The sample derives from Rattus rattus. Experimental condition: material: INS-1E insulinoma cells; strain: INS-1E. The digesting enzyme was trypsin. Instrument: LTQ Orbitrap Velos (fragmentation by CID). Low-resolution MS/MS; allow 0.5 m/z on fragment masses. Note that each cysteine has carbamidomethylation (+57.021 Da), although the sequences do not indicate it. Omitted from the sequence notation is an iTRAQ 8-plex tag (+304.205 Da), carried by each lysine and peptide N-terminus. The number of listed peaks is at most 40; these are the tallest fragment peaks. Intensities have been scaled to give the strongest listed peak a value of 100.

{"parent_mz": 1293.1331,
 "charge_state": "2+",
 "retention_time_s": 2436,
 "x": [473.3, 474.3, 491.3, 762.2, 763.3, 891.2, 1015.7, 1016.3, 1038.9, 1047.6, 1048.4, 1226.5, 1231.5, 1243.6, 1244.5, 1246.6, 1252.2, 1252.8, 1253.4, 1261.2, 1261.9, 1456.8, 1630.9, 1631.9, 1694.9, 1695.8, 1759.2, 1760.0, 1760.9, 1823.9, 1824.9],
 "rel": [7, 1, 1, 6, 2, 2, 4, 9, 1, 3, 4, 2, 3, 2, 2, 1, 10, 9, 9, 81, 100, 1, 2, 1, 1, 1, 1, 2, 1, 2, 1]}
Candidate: ADRDESSPYAAM(+15.99)LAAQDVAQR
Est. probability: 0.60
Alternative assignments: none of these [0.40]
Fragment matches:
762.2  b4
1048.4  b7-NH3
1047.6  b7-H2O
763.3  b4 isotope